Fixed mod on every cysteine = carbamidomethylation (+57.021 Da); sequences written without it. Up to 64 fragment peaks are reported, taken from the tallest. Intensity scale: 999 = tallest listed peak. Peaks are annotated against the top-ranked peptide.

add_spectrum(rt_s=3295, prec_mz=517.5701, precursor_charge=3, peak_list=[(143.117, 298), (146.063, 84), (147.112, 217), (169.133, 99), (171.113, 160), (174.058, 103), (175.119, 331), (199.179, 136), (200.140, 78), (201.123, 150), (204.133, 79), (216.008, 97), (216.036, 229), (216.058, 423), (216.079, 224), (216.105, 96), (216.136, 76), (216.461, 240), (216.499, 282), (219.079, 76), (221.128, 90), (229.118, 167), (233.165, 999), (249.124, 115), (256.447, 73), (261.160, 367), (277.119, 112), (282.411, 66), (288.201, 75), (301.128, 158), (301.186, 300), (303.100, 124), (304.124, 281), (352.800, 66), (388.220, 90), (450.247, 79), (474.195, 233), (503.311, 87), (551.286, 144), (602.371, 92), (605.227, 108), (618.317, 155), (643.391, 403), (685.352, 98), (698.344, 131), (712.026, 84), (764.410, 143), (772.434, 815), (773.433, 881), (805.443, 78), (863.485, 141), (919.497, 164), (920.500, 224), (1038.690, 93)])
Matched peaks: {"147.11": "y1 +K", "204.13": "y2 +G", "301.19": "y3 +P", "388.22": "y4 +S", "551.29": "y5 +Y", "698.34": "y6 +F", "474.20": "b4", "605.23": "b5 +M"}
Rank 1: RSDDMFTFYSPGK
Confidence: fairly high
Molecular formula: C69H99N17O22S
Monoisotopic mass: 1549.6871 Da
Backbone bonds with an ion: 8 of 12
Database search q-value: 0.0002
Protein match: E3 SUMO-protein ligase RanBP2 (RANBP2, A0A3Q1LLS4)
Observed mass: 1549.688 Da

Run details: Sample species: Bos taurus. Protein digestion was performed with trypsin. Fragmentation by HCD; spectra measured on Q Exactive HF.